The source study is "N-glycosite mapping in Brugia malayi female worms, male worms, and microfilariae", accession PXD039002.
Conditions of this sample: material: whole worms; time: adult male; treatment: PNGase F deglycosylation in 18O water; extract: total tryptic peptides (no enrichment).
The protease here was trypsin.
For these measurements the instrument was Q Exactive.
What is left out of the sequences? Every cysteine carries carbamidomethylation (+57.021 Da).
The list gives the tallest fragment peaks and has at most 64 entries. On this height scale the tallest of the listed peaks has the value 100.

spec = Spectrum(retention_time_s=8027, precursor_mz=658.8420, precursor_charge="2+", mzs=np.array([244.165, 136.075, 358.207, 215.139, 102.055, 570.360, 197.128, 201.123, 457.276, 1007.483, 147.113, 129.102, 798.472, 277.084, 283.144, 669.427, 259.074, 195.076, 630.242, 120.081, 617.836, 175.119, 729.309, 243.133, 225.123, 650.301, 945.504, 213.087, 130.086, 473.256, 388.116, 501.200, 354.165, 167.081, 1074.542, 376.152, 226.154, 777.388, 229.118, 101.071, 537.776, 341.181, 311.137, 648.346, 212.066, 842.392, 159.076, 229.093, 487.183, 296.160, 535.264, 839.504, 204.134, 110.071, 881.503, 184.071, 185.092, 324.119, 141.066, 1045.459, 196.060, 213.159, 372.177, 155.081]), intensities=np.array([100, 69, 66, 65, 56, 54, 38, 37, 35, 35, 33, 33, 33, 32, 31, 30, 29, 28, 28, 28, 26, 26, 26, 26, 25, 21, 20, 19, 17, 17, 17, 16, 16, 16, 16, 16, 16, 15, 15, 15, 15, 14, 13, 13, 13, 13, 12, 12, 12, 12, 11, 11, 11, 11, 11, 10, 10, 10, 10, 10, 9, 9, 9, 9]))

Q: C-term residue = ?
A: Lysine (K)

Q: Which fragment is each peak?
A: a1 (102.055); y1-H2O (129.102); y1-NH3 (130.086); y1 (147.113); int. EV-CO (201.123); int. VI (213.159); a2 (215.139); b2-H2O (225.123); y2-H2O (226.154); int. EV (229.118); b2 (243.133); y2 (244.165); int. EM[Oxidation]-H2O (259.074); int. EM[Oxidation] (277.084); y3-NH3 (341.181); b3-H2O (354.165); y3 (358.207); b3 (372.177); int. M[Oxidation]EV (376.152); y4 (457.276); y8^2 (473.256); b4-H2O (501.200); y9^2 (537.776); y5 (570.360); b5-H2O (630.242); y6 (669.427); b6-H2O (729.309); y7 (798.472); b7-H2O (842.392); y8-CH4SO (881.503); y8 (945.504); y9 (1074.542)

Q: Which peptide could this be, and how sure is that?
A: ELEM[Oxidation]EVIVNPK
Conf.: confident

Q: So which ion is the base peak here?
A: m/z 244.165 is labelled y2, which refers to the last 2 residues (PK), charge 1+.

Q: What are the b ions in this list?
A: b2 and b3.